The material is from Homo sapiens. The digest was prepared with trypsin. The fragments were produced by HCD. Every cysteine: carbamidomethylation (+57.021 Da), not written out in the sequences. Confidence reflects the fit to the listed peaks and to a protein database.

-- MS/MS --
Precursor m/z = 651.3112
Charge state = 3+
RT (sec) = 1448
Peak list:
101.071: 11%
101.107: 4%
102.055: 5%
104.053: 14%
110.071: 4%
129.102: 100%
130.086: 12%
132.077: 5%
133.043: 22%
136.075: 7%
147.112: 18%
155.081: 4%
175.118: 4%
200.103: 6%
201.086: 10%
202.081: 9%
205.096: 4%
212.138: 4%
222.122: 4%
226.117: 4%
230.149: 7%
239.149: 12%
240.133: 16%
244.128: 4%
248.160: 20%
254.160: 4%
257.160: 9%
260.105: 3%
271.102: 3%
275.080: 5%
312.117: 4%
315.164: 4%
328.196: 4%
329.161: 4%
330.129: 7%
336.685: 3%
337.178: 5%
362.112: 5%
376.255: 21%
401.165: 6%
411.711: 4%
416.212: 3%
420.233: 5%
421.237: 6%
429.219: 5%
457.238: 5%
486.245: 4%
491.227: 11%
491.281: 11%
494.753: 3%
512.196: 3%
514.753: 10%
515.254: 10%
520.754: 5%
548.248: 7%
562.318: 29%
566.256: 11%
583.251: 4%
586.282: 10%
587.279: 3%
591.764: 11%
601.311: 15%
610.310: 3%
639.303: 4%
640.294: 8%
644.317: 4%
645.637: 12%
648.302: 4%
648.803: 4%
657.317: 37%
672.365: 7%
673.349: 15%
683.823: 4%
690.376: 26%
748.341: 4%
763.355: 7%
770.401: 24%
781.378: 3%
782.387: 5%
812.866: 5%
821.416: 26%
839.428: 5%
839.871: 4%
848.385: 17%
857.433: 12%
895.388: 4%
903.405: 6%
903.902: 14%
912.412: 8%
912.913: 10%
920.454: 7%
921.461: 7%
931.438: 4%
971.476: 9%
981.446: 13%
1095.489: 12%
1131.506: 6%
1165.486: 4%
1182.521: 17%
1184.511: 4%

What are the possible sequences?
1. KQAEEALSNCMQADKTK - 0.99

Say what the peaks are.
101.071 is immonium Q | 101.107 is a1 | 102.055 is immonium E | 104.053 is immonium M | 129.102 is y1-H2O | 130.086 is y1-NH3 | 133.043 is immonium C(cam) | 147.112 is y1 | 200.103 is QA internal | 201.086 is AE internal | 202.081 is SN internal | 230.149 is y2-H2O | 239.149 is b2-H2O | 240.133 is b2-NH3 | 244.128 is DK internal | 248.160 is y2 | 257.160 is b2 | 260.105 is MQ internal | 275.080 is NC internal | 312.117 is AEE-H2O internal | 315.164 is LSN internal | 328.196 is b3 | 329.161 is b6++ | 330.129 is AEE internal | 336.685 is y6-H2O++ | 337.178 is y6-NH3++ | 362.112 is SNC internal | 376.255 is y3 | 401.165 is AEEA internal | 416.212 is ADKT internal | 429.219 is b8++ | 457.238 is b4 | 486.245 is b9++ | 491.227 is y8++ | 491.281 is y4 | 548.248 is y9++ | 562.318 is y5 | 566.256 is b10++ | 583.251 is y10-NH3++ | 586.282 is b5 | 591.764 is y10++ | 639.303 is b6-H2O | 640.294 is b6-NH3 | 645.637 is parent-NH3+++ | 648.302 is y11++ | 648.803 is y11++ iso1 | 657.317 is b6 | 672.365 is y6-H2O | 673.349 is y6-NH3 | 683.823 is y12++ | 690.376 is y6 | 748.341 is y13++ | 770.401 is b7 | 812.866 is y14++ | 821.416 is y7 | 839.428 is b8-H2O | 839.871 is y15-NH3++ | 848.385 is y15++ | 857.433 is b8 | 903.405 is b16++ | 903.902 is y16-NH3++ | 912.412 is y16++ | 912.913 is y16++ iso1 | 971.476 is b9 | 981.446 is y8 | 1095.489 is y9 | 1131.506 is b10 | 1165.486 is y10-NH3 | 1182.521 is y10

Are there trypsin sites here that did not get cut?
2, on the C-terminal side of K1 and K15.